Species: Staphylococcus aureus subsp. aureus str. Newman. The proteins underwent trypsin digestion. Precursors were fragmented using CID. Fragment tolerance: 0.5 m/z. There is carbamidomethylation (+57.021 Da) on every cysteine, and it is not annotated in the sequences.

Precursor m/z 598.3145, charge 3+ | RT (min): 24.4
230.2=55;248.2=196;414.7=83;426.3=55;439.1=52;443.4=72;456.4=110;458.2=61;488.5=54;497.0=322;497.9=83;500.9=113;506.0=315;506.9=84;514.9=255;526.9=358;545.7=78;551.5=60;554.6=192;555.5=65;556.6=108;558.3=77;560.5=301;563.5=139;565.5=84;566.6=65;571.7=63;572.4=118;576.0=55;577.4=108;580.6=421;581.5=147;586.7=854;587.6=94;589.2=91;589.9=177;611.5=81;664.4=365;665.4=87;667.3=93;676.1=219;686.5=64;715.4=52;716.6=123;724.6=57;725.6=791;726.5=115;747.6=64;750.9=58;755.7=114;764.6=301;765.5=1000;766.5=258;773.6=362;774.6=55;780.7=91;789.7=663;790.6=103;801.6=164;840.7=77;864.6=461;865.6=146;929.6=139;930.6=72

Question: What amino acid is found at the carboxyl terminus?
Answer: Lysine, K.

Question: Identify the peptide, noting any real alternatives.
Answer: NTKVENDKVTTSVETK (prob. 0.99)

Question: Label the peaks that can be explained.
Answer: 230.2 (y2-H2O), 248.2 (y2), 426.3 (b4-NH3), 443.4 (b4), 456.4 (b8-H2O^2), 458.2 (y4-H2O), 497.0 (y9^2), 506.0 (b9-H2O^2), 514.9 (b9^2), 526.9 (y14^3), 554.6 (y10^2), 560.5 (y15^3), 565.5 (b10^2), 572.4 (b5), 611.5 (y11^2), 664.4 (y6), 665.4 (y6 iso1), 676.1 (y12^2), 686.5 (b6), 716.6 (y13-H2O^2), 725.6 (y13^2), 764.6 (b14-H2O^2), 765.5 (y7), 766.5 (y7 iso1), 773.6 (b14^2), 789.7 (y14^2), 801.6 (b7), 864.6 (y8), 865.6 (y8 iso1), 929.6 (b8), 930.6 (b8 iso1)